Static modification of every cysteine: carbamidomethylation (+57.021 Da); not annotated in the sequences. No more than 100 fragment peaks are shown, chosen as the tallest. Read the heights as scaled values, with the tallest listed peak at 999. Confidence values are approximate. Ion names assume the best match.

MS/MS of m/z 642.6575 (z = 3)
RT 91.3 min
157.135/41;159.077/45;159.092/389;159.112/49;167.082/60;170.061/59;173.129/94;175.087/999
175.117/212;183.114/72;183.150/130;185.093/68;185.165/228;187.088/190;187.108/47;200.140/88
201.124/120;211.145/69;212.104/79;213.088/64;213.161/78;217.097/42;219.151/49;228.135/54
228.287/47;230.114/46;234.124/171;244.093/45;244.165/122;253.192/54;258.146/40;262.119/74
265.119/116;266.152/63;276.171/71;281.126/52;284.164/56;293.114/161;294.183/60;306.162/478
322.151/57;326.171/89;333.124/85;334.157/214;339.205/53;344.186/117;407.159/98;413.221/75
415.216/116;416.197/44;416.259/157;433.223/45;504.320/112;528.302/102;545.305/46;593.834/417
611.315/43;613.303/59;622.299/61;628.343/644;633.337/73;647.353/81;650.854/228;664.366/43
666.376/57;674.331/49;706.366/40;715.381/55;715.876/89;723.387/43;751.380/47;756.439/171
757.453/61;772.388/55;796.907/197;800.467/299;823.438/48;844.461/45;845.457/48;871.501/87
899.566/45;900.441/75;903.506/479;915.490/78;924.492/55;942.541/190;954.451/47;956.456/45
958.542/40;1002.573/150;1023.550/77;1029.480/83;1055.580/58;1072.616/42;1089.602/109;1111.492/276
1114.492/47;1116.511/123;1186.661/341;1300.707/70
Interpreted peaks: y(1) = 175.12, y(3) = 416.26, y(4)^2 = 266.15, y(5) = 628.34, y(6) = 756.44, y(7) = 903.51, y(8) = 1002.57, y(9) = 1089.60, y(9)^2 = 545.31, y(10) = 1186.66, y(10)^2 = 593.83, y(11) = 1300.71, y(11)^2 = 650.85, y(12)^2 = 715.38, y(13)^2 = 796.91, b(2) = 334.16, y(5)-NH3 = 611.32, y(12)-H2O^2 = 706.37, a(2) = 306.16, internal YEN = 407.16, immonium W = 159.09, y(12)^2 isotope = 715.88
Possible identities:
  FWYENPSVFKPDQLR, 0.99
Formula: C92H128N22O24; Theoretical neutral mass: 1924.9472 Da; Error: +1.8 ppm; Share of listed intensity explained: 40%; Bonds covered: 12 of 14; Residues the ladder does not order: F1-W2, Q13-L14

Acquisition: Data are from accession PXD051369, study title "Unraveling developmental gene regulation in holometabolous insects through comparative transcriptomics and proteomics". Source species: Bombyx mori. Sample details: material: whole animal; time: pupa, day 3 post-pupation; stage: pupa. The proteins were cleaved with trypsin. The fragmentation method was HCD, and the measurements were made on Orbitrap Exploris 480.